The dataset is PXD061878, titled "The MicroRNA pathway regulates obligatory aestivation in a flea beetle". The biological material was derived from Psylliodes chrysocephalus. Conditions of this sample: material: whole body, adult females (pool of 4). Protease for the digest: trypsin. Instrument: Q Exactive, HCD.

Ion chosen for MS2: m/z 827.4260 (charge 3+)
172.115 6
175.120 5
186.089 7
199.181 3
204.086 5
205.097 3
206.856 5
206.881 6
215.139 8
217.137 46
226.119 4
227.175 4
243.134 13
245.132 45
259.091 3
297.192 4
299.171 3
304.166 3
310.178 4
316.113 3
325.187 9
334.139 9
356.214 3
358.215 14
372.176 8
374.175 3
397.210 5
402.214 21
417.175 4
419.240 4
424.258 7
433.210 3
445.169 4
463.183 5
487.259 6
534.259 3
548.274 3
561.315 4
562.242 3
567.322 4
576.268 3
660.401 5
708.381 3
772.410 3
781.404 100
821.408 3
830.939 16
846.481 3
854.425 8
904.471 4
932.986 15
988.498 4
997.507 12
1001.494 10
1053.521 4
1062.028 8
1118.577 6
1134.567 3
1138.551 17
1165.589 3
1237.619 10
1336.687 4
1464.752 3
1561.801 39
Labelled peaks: 199.181 [internal-LL-CO] | 205.097 [internal-GF] | 215.139 [internal-LE-CO] | 217.137 [a2+] | 226.119 [internal-PGA] | 227.175 [internal-LL] | 243.134 [internal-LE] | 245.132 [b2+] | 259.091 [internal-EE] | 304.166 [internal-GFV] | 310.178 [y2+] | 316.113 [internal-EEG] | 325.187 [internal-VPGA] | 334.139 [internal-EGF] | 358.215 [b3+] | 372.176 [internal-LEE] | 397.210 [y3+] | 424.258 [internal-PGAVV] | 433.210 [internal-EGFV] | 463.183 [internal-EEGF] | 487.259 [b4+] | 561.315 [internal-PGAVVH] | 567.322 [y5+] | 772.410 [y15-H2O++] | 781.404 [y15++] | 821.408 [p-H2O+++] | 830.939 [y16++] | 854.425 [y8+] | 904.471 [y17++] | 932.986 [y18++] | 988.498 [y19-H2O++] | 997.507 [y19++] | 1001.494 [y9+] | 1053.521 [y20-NH3++] | 1062.028 [y20++] | 1118.577 [y21++] | 1138.551 [y10+] | 1237.619 [y11+] | 1336.687 [y12+] | 1464.752 [y14+] | 1561.801 [y15+]
Ranked matches:
1. MLLEEGFVPGAVVHFGTEGLSYK	secure
Modifications: none | Formula: C115H174N26O33S | Theoretical neutral mass: 2479.2457 Da | Precursor mass error: +4.2 ppm | Explained intensity: 82% | Bonds covered: 16 of 22 | Residues the ladder does not order: M1-L2, G10-A11, G16-E18, G19-L20, Y22-K23